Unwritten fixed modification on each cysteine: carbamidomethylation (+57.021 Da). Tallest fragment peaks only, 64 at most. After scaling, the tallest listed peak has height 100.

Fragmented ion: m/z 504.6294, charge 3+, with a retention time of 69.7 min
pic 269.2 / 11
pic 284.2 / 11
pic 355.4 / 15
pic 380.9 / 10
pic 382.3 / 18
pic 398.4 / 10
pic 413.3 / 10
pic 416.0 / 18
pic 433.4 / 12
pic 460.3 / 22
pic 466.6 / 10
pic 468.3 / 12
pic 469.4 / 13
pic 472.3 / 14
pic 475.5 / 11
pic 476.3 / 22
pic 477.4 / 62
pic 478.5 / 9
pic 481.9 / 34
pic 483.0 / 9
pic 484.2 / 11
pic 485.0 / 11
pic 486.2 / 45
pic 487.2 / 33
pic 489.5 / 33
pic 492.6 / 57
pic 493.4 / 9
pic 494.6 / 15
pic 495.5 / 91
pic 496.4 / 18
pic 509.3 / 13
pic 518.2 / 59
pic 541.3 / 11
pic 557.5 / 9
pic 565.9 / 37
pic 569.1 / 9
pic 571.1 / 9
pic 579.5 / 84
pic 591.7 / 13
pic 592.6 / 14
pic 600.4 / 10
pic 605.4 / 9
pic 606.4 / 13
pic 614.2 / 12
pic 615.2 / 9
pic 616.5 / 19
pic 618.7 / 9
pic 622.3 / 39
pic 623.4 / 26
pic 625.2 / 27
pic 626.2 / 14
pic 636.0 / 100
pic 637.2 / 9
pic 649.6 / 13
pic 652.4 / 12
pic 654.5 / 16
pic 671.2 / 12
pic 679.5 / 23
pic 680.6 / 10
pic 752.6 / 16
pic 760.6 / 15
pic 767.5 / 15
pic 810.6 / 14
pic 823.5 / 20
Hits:
  K[+8.0142]LNIPGEEQLINK[+8.0142], probability 99%
Modifications: a heavy SILAC label on K1 and a heavy SILAC label on K13; Monoisotopic mass: 1510.8690 Da; Error: -1.7 ppm; Intensity explained: 31%; Order not fixed by the main ion series: K1-I4, P5-E7, E8-Q9, N12-K13
Ions assigned:
y2: 269.2
b7 2+: 380.9
y3: 382.3
b4: 477.4
b4 M+1: 478.5
y4: 495.5
y4 M+1: 496.4
b9 2+ or y9-H2O 2+: 509.3
y9 2+: 518.2
b10 2+: 565.9
b11 2+: 622.3
b12 2+ or y12-H2O 2+: 679.5
y6: 752.6
b7: 760.6

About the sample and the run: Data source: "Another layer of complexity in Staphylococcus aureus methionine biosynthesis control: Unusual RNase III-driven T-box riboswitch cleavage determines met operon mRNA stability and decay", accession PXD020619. Biological source: Staphylococcus aureus subsp. aureus str. Newman. Proteins were subjected to digestion with trypsin. Note that fragmentation was by CID. Fragment masses are of low resolution, good to about 0.5 m/z.